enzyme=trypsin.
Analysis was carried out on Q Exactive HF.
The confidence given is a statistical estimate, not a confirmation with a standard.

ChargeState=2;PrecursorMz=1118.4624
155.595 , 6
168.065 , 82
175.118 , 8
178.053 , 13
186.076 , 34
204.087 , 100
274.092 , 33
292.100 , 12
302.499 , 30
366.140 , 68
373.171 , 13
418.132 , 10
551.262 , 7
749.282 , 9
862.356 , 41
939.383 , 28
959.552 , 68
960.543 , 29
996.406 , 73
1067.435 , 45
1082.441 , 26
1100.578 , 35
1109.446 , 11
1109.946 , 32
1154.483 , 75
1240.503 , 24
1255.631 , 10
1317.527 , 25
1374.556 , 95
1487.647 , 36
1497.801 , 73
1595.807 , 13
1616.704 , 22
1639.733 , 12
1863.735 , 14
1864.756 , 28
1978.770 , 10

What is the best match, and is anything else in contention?
KEDSC(cam)Q(deam)LGYSAGPC(cam)MGMTSR, probability 98%

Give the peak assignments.
y1 175.118 | b3 373.171 | y5 551.262 | b6 749.282 | b7 862.356 | y8 939.383 | y9 996.406 | y10 1067.435 | b9 1082.441 | parent-H2O²⁺ 1109.446 | parent-NH3²⁺ 1109.946 | y11 1154.483 | b11 1240.503 | y12 1317.527 | y13 1374.556 | y14 1487.647 | y15 1616.704 | y17 1863.735 | y18 1978.770

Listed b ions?
b3, b6, b7, b9 and b11.

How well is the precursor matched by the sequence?
Calculated m/z: 1118.4605; error: +1.7 ppm.